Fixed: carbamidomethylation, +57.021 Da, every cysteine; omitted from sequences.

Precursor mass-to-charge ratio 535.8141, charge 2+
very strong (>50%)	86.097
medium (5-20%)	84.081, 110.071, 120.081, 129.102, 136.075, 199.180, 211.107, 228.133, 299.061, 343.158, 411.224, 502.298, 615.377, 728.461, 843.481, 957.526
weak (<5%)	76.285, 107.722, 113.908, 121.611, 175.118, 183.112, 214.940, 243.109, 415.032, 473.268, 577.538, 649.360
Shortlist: unknown
Observed mass: 1069.614 Da

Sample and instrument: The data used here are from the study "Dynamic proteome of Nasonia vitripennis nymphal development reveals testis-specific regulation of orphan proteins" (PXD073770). Species of origin: Nasonia vitripennis. Cleaved with trypsin. The mass spectrometer was Q Exactive HF.